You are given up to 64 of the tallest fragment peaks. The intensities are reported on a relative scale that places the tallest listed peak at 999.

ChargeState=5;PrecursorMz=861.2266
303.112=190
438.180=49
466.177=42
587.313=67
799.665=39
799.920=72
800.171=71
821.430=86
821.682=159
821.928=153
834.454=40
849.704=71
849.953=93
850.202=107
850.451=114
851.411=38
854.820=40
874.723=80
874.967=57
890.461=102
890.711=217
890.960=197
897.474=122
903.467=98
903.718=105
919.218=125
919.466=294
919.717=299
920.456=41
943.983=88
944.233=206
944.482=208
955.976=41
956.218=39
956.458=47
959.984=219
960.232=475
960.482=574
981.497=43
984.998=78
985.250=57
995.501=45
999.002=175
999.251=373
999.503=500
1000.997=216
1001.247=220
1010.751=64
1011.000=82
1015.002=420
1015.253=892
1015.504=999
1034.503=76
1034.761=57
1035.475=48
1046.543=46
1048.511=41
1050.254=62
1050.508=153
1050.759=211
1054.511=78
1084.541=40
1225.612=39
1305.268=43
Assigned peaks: 587.313 y6, 897.474 y10, 1225.612 y13, 981.497 y27+++, 303.112 b3, 466.177 b4, 438.180 a4
First choice: NMGYYDYISPRFM[Oxidation]TLLGHSRPIWYVGRDPAAAPATGNK
Confidence: 60%
Neutral mass: 4301.097 Da

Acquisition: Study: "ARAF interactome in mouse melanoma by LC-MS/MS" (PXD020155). Sample from Mus musculus. Conditions of this sample: strain: NRAS-mutated mouse melanoma cells; material: cultured melanoma cells; medium: HAM F-12 with 10% fetal bovine serum; extract: anti-ARAF immunoprecipitation, on-bead tryptic digest. The sample was digested using trypsin. Which instrument and fragmentation? Q Exactive HF-X and HCD.